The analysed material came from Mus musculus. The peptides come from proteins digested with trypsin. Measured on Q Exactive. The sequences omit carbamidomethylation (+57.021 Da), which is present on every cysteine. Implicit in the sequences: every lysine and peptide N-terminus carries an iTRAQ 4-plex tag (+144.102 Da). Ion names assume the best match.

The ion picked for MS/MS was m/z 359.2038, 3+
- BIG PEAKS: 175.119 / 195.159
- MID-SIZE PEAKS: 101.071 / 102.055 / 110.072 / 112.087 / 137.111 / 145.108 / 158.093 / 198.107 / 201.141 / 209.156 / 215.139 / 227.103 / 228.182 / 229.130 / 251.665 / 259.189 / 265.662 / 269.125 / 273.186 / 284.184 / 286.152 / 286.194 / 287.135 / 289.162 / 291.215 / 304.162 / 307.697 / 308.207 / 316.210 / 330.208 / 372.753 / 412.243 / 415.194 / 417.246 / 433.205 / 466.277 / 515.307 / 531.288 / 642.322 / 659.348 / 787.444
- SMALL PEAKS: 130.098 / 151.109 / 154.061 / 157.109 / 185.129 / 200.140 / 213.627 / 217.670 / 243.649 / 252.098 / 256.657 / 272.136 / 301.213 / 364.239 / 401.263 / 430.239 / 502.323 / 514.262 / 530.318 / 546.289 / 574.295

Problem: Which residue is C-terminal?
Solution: Arginine (R)

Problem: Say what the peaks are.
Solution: 175.119 -> y1+ +R | 304.162 -> y2+ +E | 433.205 -> y3+ +E | 546.289 -> y4+ +I | 301.213 -> b1+ +R | 151.109 -> b1++ | 215.139 -> b2++ +Q | 530.318 -> b3+ +T | 265.662 -> b3++ | 157.109 -> y1-H2O+ | 158.093 -> y1-NH3+ | 286.152 -> y2-H2O+ | 287.135 -> y2-NH3+ | 415.194 -> y3-H2O+ | 412.243 -> b2-NH3+ | 256.657 -> b3-H2O++ | 502.323 -> a3+ | 101.071 -> imm(Q) | 102.055 -> imm(E) | 112.087 -> imm(R-NH3) | 145.108 -> whole tag

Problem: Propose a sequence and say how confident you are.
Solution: RQTIEER (almost certain, 99%)